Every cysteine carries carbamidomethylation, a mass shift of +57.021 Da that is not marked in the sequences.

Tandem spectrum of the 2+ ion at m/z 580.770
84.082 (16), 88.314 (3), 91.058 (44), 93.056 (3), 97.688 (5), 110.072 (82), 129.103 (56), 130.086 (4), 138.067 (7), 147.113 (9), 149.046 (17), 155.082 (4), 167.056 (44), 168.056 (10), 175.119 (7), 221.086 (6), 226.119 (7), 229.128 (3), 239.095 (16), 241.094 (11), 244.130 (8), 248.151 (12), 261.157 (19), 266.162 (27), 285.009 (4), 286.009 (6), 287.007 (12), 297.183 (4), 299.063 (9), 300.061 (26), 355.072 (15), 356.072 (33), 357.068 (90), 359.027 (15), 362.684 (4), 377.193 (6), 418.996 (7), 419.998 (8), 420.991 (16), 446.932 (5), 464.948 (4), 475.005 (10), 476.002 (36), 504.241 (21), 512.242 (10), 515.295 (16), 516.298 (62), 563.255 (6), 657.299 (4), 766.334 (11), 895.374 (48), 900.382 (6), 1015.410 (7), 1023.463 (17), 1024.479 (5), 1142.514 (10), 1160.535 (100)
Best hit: HKEFDGGENK (firm)
Molecular formula: C49H73N15O18
Explained peaks:
84.082 16 immonium K-17
88.314 3 none
91.058 44 none
93.056 3 none
97.688 5 none
110.072 82 immonium H
129.103 56 y(1)-18
130.086 4 y(1)-17
138.067 7 none
147.113 9 y(1)
149.046 17 none
155.082 4 none
167.056 44 none
168.056 10 none
175.119 7 none
221.086 6 none
226.119 7 none
229.128 3 none
239.095 16 none
241.094 11 none
244.130 8 y(2)-17
248.151 12 b(2)-18
261.157 19 y(2)
266.162 27 b(2)
285.009 4 none
286.009 6 none
287.007 12 none
297.183 4 none
299.063 9 none
300.061 26 none
355.072 15 none
356.072 33 none
357.068 90 none
359.027 15 none
362.684 4 none
377.193 6 b(3)-18
418.996 7 none
419.998 8 none
420.991 16 none
446.932 5 none
464.948 4 none
475.005 10 none
476.002 36 none
504.241 21 y(5)
512.242 10 y(9)^2+
515.295 16 none
516.298 62 none
563.255 6 none
657.299 4 b(5)
766.334 11 y(7)
895.374 48 y(8)
900.382 6 b(8)
1015.410 7 none
1023.463 17 y(9)
1024.479 5 none
1142.514 10 none
1160.535 100 p

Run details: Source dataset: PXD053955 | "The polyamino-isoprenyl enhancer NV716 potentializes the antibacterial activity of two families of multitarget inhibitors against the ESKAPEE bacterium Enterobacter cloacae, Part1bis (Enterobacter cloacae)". Sample origin: Enterobacter cloacae. Conditions of this sample: strain: ATCC 23355; material: cell lysate; extract: streptavidin enrichment of click-labelled proteins. Proteins were cut into peptides with trypsin. MS instrument: Q Exactive Plus. Fragment m/z values are singly charged equivalents where a charge could be assigned, and as recorded otherwise.